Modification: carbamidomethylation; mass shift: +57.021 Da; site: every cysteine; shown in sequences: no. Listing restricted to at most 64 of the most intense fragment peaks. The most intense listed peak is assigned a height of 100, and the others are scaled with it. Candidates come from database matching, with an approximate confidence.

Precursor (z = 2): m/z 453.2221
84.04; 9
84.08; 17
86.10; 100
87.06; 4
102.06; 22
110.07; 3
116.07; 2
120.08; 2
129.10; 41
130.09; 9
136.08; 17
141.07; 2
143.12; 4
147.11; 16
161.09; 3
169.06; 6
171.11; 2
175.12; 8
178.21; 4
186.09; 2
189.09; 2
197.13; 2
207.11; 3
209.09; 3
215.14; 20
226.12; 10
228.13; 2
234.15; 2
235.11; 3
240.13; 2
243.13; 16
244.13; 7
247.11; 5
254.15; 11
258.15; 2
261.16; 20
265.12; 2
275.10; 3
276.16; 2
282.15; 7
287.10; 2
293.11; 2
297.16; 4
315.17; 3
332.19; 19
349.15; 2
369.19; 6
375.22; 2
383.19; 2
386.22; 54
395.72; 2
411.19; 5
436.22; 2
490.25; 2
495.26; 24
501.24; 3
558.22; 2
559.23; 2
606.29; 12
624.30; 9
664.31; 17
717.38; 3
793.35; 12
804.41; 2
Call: [Glu->pyro-Glu]-EGLEYANK
P(correct): 99%
PTMs: cyclisation to pyroglutamate on the N-terminus; Chemical formula: C40H60N10O14; Precursor mass error: +0.7 ppm; Cleavages seen: 6 of 7; Residues whose order the peaks leave open: E1-G2
Peaks accounted for: 84.04 -> a1, 84.08 -> imm(K-NH3), 86.10 -> imm(L/I), 87.06 -> imm(N), 102.06 -> imm(E), 129.10 -> y1-H2O, 130.09 -> y1-NH3, 136.08 -> imm(Y), 141.07 -> a2, 143.12 -> GL-CO internal, 147.11 -> y1, 169.06 -> b2, 171.11 -> GL internal, 186.09 -> AN internal, 207.11 -> YA-CO internal, 215.14 -> LE-CO internal, 235.11 -> YA internal, 243.13 -> LE internal, 244.13 -> y2-NH3, 254.15 -> a3, 261.16 -> y2, 265.12 -> EY-CO internal, 275.10 -> EY-H2O internal, 282.15 -> b3, 293.11 -> EY internal, 315.17 -> y3-NH3, 332.19 -> y3, 349.15 -> YAN internal, 383.19 -> a4, 411.19 -> b4, 495.26 -> y4, 606.29 -> y5-H2O, 624.30 -> y5

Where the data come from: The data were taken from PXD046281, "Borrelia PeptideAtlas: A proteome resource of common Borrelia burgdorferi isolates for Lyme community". The sample analysed here came from Borreliella burgdorferi. The sample: run type: fraction series; strain: B31-5A4; extract: total proteome, high pH reversed-phase fractionation; fraction: fraction 6.